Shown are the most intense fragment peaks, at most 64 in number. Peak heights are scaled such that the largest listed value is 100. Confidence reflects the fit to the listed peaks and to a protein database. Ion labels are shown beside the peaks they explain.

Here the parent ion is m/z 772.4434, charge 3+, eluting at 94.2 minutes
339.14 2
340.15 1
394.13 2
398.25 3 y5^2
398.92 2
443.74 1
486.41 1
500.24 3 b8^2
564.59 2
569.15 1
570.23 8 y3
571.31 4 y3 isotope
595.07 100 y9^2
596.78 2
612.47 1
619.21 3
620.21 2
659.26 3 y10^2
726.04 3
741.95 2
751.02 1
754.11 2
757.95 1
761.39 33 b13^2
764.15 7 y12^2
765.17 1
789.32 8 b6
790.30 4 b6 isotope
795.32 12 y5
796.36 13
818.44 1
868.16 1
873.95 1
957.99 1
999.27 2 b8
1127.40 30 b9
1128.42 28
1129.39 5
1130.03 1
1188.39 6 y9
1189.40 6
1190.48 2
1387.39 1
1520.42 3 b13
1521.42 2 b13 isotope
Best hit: [+229.1629]-TATGTQPLQPPQAPQPPK[+229.1629]
Assignment confidence: 0.90
Theoretical neutral mass: 2314.3051 Da; Precursor mass error: +1.4 ppm; From protein: Isoform 3 of Rab GTPase-activating protein 1-like (Rabgap1l, A6H6A9-3); Protein positions: 350-367; Observed mass: 2314.308 Da

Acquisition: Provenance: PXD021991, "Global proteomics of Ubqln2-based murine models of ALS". Species in the dataset: Homo sapiens and Mus musculus. Recorded for this sample: material: hippocampus; tmt channels: Ubqln2 knockout and wild type littermates mixed; method: TMT10-plex SPS-MS3, Orbitrap Fusion; fraction: 6. The peptides result from digestion with trypsin. Peptides were fragmented with CID. Expect fragment mass errors of up to 0.5 m/z.